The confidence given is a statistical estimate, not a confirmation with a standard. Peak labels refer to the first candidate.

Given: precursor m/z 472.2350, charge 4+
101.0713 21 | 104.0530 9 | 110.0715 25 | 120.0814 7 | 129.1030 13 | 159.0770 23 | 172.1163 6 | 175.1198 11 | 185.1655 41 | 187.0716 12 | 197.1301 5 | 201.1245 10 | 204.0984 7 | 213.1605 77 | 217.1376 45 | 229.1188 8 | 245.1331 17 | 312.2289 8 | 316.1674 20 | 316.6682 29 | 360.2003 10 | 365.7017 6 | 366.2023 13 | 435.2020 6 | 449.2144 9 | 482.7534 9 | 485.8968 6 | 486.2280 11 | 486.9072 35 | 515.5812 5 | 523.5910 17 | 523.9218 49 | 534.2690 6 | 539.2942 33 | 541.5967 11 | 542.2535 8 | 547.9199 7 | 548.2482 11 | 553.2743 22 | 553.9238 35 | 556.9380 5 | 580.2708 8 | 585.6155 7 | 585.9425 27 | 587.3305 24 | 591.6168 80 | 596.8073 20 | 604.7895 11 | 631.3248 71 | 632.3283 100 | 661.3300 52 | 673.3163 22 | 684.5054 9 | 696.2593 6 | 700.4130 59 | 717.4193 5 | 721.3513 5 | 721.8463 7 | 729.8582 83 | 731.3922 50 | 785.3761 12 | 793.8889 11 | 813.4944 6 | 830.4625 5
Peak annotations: 539.2942 is y8^2, 596.8073 is y9^2 +D, 661.3300 is y10^2 +E, 729.8582 is y11^2 +H, 486.9072 is y11^3, 793.8889 is y12^2 +Q, 553.2743 is y13^3 +A, 591.6168 is y14^3 +D, 229.1188 is b2 +ID, 585.6155 is b14^3, 721.3513 is y11-17^2, 785.3761 is y12-17^2, 548.2482 is b5-17, 201.1245 is a2, 101.0713 is imm Q, 104.0530 is imm M, 110.0715 is imm H, 120.0814 is imm F, 721.8463 is y11-17^2+i
Sequences that fit:
1. IDAQHEDAFRFMHRI 0.99
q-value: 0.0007
Order taken from the database: A8-R14
Probable second peptide in the scan: LVVPVMER [z=2] - 175.1198 is y1, 213.1605 is b2, 312.2289 is b3, 435.2020 is y3, 534.2690 is y4, 631.3248 is y5

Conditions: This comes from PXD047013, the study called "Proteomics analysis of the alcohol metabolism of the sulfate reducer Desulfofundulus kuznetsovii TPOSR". The sample material stems from Desulfofundulus sp. TPOSR. Sample conditions: strain: TPOSR (DSM 110707); genome: GCF_011393055.1; material: cells; treatment: lactate (20 mM) as electron donor; time: mid-exponential phase. Digestion of the proteins employed trypsin. Run on Orbitrap Exploris 480, fragmented with HCD.